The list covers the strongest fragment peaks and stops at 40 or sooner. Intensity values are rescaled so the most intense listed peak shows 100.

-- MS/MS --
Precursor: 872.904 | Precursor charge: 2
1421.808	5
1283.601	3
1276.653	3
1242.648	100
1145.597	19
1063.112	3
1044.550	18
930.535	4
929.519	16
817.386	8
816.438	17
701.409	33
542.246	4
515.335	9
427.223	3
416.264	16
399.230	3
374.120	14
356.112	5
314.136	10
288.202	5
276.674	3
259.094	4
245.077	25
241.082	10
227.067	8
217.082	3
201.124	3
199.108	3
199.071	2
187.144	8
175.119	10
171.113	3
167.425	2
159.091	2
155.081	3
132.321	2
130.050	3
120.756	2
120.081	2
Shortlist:
1) [+42.0106]-SEDEPTDLDWVQLR: 99%
Modified residues: acetylation on the N-terminus; Theoretical neutral mass: 1743.7952 Da; Matched intensity: 87%; Bond coverage: 13 of 13; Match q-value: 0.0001; Taxon: Trichoplusia ni
Assignments: 175.119 = y1, 288.202 = y2, 416.264 = y3, 515.335 = y4, 701.409 = y5, 816.438 = y6, 929.519 = y7, 1044.550 = y8, 1145.597 = y9, 1242.648 = y10, 130.050 = b1, 259.094 = b2, 374.120 = b3, 399.230 = y3-NH3, 241.082 = b2-H2O, 356.112 = b3-H2O, 171.113 = PT-CO internal, 199.071 = TD-H2O internal, 199.108 = PT internal, 217.082 = TD internal, 227.067 = ED-H2O internal, 245.077 = ED internal, 314.136 = PTD internal, 542.246 = PTDLD internal, 159.091 = imm(W)

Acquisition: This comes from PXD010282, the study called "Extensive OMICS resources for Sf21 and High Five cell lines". Species listed for the study: Spodoptera frugiperda and Trichoplusia ni. Conditions of this sample: strain: High Five; material: cells; extract: tryptic peptides, high pH reversed-phase prefractionated; method: MaxQuant Andromeda peak list, HCD FTMS. enzyme=trypsin. Processing: isotope clusters collapsed and converted to charge 1; other peaks left as measured.